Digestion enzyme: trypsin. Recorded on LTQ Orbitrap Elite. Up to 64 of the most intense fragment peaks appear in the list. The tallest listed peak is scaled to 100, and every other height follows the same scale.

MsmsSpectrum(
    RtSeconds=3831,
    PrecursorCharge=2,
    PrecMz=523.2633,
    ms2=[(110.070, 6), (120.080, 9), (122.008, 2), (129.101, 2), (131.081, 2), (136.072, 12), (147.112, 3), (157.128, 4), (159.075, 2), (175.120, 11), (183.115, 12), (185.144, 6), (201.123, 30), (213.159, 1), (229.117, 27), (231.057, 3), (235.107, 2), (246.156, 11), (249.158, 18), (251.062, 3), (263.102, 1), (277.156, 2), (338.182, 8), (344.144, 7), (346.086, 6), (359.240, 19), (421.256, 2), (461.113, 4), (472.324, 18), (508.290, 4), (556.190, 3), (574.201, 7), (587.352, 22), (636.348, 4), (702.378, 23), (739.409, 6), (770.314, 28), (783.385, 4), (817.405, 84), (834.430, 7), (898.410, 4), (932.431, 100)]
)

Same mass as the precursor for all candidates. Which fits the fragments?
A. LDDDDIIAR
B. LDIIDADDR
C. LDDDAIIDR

A - LDDDDIIAR. How many b and y ions match? 11 for A, 4 for B and 7 for C.

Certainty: 99%
Peak labels: 175.120 is y1, 201.123 is a2, 229.117 is b2, 246.156 is y2, 344.144 is b3, 346.086 is int DDD, 359.240 is y3, 461.113 is int DDDD, 472.324 is y4, 556.190 is b5-H2O, 574.201 is b5, 587.352 is y5, 702.378 is y6, 817.405 is y7, 932.431 is y8